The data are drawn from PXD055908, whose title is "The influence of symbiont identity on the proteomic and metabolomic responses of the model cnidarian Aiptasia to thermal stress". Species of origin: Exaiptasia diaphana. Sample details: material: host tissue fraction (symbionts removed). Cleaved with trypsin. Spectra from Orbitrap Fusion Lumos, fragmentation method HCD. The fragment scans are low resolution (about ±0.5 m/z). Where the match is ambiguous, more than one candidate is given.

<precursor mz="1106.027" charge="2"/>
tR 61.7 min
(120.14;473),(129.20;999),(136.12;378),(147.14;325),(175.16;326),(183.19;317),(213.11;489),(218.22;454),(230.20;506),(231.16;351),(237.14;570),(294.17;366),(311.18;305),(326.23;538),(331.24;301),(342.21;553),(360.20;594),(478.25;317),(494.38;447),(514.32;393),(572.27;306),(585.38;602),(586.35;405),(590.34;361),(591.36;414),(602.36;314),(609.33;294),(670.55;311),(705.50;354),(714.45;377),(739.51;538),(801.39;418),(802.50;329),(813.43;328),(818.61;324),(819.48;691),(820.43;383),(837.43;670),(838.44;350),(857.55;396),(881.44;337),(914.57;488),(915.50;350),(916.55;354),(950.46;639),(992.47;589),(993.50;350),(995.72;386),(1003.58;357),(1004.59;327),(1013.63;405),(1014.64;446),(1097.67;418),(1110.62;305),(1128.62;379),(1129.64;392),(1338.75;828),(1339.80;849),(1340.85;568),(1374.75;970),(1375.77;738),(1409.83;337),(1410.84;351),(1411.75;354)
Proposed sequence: ETEFTKTPYQEFTDYLAK [99%]
Mods: none | Elemental formula: C102H147N21O34 | Theoretical neutral mass: 2210.0419 Da | Explained intensity: 36% | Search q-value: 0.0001 | Protein's organism: Exaiptasia diaphana | Observed mass: 2210.039 Da
Peak assignments: y1 = 147.14, y2 = 218.22, y3 = 331.24, y4 = 494.38, y5 = 609.33, y7 = 857.55, y11 = 1374.75, b3 = 360.20, b7 = 837.43, y1-H2O = 129.20, b2-H2O = 213.11, b3-H2O = 342.21, b5-H2O = 590.34, b7-H2O = 819.48, b8-H2O = 916.55, F immonium = 120.14, Y immonium = 136.12, b7-H2O isotope = 820.43, b7 isotope = 838.44, y11 isotope = 1375.77